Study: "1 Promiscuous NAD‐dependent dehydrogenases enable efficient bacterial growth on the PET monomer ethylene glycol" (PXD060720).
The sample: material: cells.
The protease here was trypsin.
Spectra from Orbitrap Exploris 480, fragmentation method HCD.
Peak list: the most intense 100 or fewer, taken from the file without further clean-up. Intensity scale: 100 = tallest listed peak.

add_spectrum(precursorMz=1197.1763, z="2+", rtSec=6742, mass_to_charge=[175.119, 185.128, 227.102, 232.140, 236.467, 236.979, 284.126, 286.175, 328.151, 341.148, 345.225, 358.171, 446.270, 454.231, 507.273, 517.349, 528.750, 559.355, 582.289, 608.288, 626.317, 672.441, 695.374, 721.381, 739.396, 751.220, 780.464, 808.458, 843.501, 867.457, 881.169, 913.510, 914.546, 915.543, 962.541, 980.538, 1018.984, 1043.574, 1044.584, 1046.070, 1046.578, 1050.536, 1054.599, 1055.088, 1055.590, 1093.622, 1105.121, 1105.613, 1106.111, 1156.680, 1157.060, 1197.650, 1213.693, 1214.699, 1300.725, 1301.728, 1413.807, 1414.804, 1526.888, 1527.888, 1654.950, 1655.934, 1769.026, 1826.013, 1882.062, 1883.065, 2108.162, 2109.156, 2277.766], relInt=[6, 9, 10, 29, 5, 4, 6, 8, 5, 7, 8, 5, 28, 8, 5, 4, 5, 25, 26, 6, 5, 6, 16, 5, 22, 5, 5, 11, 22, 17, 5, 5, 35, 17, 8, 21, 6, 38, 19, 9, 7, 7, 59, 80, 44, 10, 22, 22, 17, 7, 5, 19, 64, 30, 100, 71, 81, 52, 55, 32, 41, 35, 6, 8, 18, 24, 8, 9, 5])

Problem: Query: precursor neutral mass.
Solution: Neutral mass = 2 × (m/z − 1.00728) = 2392.338 Da.

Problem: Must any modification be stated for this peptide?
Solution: Nope.

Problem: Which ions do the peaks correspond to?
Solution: 175.12 y1 | 185.13 b2 | 227.10 internal PE | 232.14 y2 | 284.13 internal PEG | 286.18 b3 | 328.15 internal TPE | 341.15 internal PEGG | 345.23 y3 | 446.27 y4 | 454.23 internal PEGGL | 559.36 y5 | 582.29 internal PEGGLQ | 626.32 b7 | 672.44 y6 | 721.38 b8-H2O | 739.40 b8 | 843.50 y8 | 867.46 b9 | 914.55 y9 | 915.54 y9 isotope | 962.54 b10-H2O | 980.54 b10 | 1043.57 y10 | 1044.58 y10 isotope | 1046.07 y21-NH3^2+ | 1046.58 y21-NH3^2+ isotope | 1054.60 y21^2+ | 1093.62 b11 | 1105.12 y22^2+ | 1105.61 y22^2+ isotope | 1106.11 y22^2+ 2nd isotope | 1156.68 y11 | 1213.69 y12 | 1214.70 y12 isotope | 1300.73 y13 | 1301.73 y13 isotope | 1413.81 y14 | 1414.80 y14 isotope | 1526.89 y15 | 1527.89 y15 isotope | 1654.95 y16 | 1882.06 y19 | 1883.07 y19 isotope | 2108.16 y21 | 2109.16 y21 isotope

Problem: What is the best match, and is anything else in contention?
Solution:
* AITPEGGLQLLSGIEAGNILTLGR (prob. 99%)

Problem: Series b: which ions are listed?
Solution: b2, b3, b7, b8, b9, b10 and b11.

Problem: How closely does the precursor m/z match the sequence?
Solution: Calc. m/z 1197.1736, error +2.3 ppm.

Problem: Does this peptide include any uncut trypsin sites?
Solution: Missed cleavages: none.